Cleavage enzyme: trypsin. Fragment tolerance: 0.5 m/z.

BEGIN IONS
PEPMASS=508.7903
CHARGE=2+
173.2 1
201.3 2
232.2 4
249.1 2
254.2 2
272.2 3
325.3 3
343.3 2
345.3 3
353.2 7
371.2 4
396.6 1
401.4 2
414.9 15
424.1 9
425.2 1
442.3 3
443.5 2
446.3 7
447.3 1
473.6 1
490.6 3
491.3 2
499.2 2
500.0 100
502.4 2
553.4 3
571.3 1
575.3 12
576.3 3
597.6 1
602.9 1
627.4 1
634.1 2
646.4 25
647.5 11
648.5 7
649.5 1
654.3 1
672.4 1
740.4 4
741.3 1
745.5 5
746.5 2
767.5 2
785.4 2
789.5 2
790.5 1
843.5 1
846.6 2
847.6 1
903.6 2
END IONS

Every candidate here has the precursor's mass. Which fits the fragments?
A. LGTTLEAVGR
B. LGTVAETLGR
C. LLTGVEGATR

B, i.e. LGTVAETLGR. Per candidate, the matched b and y ions number 7 for A, 15 for B and 4 for C.

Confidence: very strong, 99%
Peaks accounted for: 500.0 = parent-H2O++, 646.4 = y6, 414.9 = y8-H2O++, 575.3 = y5, 647.5 = y6 M+1, 424.1 = y8++, 353.2 = b4-H2O, 446.3 = y4, 745.5 = y7, 371.2 = b4, 232.2 = y2, 442.3 = b5, 576.3 = y5 M+1, 553.4 = b6-H2O, 345.3 = y3, 272.2 = b3, 767.5 = b8-H2O, 343.3 = a4, 746.5 = y7 M+1, 846.6 = y8, 447.3 = y4 M+1, 847.6 = y8 M+1